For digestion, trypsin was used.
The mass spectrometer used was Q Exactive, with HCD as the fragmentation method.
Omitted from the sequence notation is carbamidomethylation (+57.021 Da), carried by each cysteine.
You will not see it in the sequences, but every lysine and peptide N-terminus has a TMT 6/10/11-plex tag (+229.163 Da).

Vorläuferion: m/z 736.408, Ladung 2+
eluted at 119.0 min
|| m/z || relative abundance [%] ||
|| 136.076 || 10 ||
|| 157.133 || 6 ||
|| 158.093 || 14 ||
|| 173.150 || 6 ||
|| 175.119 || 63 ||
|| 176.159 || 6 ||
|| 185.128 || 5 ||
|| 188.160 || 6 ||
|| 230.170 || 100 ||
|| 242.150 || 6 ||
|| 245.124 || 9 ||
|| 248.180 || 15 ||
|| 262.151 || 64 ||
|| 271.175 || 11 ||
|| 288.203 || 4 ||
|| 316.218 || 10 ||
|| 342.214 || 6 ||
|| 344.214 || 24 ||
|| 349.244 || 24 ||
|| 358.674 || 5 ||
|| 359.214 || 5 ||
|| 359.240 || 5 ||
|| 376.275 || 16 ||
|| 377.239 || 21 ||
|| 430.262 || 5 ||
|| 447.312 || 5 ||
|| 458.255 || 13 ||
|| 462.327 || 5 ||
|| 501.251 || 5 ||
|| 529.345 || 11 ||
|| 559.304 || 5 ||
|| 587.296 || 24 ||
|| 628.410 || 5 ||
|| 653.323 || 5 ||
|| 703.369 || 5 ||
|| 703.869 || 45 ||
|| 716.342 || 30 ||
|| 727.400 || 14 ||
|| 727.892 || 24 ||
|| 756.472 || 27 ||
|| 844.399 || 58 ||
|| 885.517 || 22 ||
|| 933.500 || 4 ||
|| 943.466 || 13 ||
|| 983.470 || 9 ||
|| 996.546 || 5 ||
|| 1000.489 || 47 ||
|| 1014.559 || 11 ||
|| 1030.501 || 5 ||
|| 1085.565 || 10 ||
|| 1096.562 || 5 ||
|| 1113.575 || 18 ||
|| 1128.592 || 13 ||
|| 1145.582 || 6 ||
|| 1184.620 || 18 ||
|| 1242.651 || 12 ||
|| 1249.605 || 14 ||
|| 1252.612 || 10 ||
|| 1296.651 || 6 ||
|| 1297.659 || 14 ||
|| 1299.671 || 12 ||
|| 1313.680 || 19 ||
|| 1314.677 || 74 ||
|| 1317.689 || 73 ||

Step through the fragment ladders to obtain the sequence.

Converting the precursor at m/z 736.408 (2+) to neutral mass gives 1470.801 Da.

Reading from the C-terminal end, the y series starts at water plus a proton (19.018):
y1 175.119: +156.101 = R
y2 288.203: +113.084 = L/I
y3 359.240: +71.037 = A
y5 529.345: +170.105 = a gap (could be A + V, or G + L/I, in either order)
y6 628.410: +99.065 = V
y7 756.472: +128.062 = Q
y8 885.517: +129.045 = E
y9 1014.559: +129.042 = E
y10 1128.592: +114.033 = N
From the last y ion up to MH+: 343.22 = N with the terminal +229.16

The b ions, taken from the N-terminus, build up from a proton (1.007):
b1 344.214: +343.207 = N with the terminal +229.16
b2 458.255: +114.041 = N
b3 587.296: +129.041 = E
b4 716.342: +129.046 = E
b5 844.399: +128.057 = Q
b6 943.466: +99.067 = V
b7 1000.489: +57.023 = G
b8 1113.575: +113.086 = L/I
b9 1184.620: +71.045 = A
From the last b ion to the whole peptide (MH+ - H2O): 269.18 = a gap (could be L/I + R, in either order)

For the matched peptide, NNEEQVGLAIR, the calculated mass is 1470.799 Da. Telling L from I takes more than these masses.

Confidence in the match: 99%
Explained peaks: 157.133 [int. LA-CO] | 158.093 [y1-NH3+] | 175.119 [y1+] | 185.128 [int. LA] | 230.170 [cleaved tag] | 242.150 [int. GLA] | 271.175 [y2-NH3+] | 288.203 [y2+] | 316.218 [a1+] | 342.214 [y3-NH3+] | 344.214 [b1+] | 359.240 [y3+] | 430.262 [a2+] | 458.255 [b2+] | 529.345 [y5+] | 559.304 [a3+] | 587.296 [b3+] | 628.410 [y6+] | 716.342 [b4+] | 727.400 [precursor-H2O++] | 727.892 [precursor-NH3++] | 756.472 [y7+] | 844.399 [b5+] | 885.517 [y8+] | 943.466 [b6+] | 983.470 [b7-NH3+] | 996.546 [y9-H2O+] | 1000.489 [b7+] | 1014.559 [y9+] | 1113.575 [b8+] | 1128.592 [y10+] | 1184.620 [b9+]